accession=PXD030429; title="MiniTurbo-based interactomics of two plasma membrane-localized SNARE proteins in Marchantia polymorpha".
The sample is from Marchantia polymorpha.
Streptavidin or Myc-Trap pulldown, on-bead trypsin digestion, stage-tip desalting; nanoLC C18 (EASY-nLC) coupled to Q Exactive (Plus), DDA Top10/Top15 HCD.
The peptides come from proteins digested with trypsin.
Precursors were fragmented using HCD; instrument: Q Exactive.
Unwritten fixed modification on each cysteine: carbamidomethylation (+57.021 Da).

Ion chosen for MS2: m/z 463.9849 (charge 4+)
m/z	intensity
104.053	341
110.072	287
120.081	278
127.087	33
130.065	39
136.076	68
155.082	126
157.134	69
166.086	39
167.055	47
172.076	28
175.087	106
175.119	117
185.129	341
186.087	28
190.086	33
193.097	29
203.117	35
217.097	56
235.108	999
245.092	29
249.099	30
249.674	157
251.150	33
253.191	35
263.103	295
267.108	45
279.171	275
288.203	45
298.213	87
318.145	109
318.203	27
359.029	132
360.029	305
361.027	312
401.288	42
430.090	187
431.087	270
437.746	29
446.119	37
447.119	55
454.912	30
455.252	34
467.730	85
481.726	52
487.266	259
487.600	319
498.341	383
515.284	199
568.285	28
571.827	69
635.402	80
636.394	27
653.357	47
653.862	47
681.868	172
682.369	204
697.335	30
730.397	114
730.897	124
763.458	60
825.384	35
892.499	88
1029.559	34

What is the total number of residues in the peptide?
15 amino acid residues.

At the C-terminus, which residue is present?
Arginine (R)

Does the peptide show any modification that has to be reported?
None to report.

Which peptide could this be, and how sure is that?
{"DFMPGYLHEQHPLLR": "99%"}

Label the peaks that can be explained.
104.05: immonium M, 110.07: immonium H, 120.08: immonium F, 127.09: internal PG-CO, 136.08: immonium Y, 155.08: internal PG, 175.12: y1, 235.11: a2, 245.09: b2-H2O, 249.10: internal HE-H2O, 249.67: y4^2+, 251.15: internal LH, 263.10: b2, 267.11: internal HE, 288.20: y2, 318.15: internal PGY, 318.20: y5^2+, 401.29: y3, 437.75: y7-H2O^2+, 454.91: y11^3+, 487.27: y12^3+, 487.60: y12^3+ M+1, 498.34: y4, 515.28: y8^2+, 568.29: internal PGYLH, 571.83: y9^2+, 635.40: y5, 653.36: y10^2+, 653.86: y10^2+ M+1, 681.87: y11^2+, 682.37: y11^2+ M+1, 697.34: internal PGYLHE, 730.40: y12^2+, 730.90: y12^2+ M+1, 763.46: y6, 892.50: y7, 1029.56: y8